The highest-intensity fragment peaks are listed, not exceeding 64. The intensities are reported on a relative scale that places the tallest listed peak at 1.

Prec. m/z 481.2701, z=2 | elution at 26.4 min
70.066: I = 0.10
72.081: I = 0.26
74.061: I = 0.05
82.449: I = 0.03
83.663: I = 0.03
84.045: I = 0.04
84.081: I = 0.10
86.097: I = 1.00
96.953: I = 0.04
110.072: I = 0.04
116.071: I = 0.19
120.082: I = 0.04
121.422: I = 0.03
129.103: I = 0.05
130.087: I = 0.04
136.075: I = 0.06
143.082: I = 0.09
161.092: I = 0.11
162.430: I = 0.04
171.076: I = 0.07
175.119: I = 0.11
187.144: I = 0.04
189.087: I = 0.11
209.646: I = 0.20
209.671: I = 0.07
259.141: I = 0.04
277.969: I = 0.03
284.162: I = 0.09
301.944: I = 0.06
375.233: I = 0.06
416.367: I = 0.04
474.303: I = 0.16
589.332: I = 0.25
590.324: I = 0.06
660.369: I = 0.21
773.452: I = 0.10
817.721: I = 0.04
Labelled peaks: 175.119 (y1), 375.233 (y3), 474.303 (y4), 589.332 (y5), 660.369 (y6), 773.452 (y7), 189.087 (b2), 259.141 (y2-NH3), 171.076 (b2-H2O), 284.162 (b3-H2O), 161.092 (a2), 72.081 (Imm-V), 74.061 (Imm-T), 86.097 (Imm-L/I)
Matches:
- STLADVVTR (confidence 99%)
PTMs: none
Theoretical neutral mass: 960.5240 Da
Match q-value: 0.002

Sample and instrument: Organisms in this study: Hordeum vulgare and Rhizopus arrhizus. Brewer's spent grain, a brewing side stream, was fermented in solid state with the edible fungus Rhizopus oryzae to make a protein-rich extract for food use. Proteomics characterised the protein composition of raw and fermented spent grain and of protein extracts made from fermented and non-fermented grain, including different fermentation times. Conditions of this sample: treatment: solid-state fermentation with Rhizopus oryzae. Digest: trypsin. MS2 spectra: HCD, acquired on Q Exactive HF.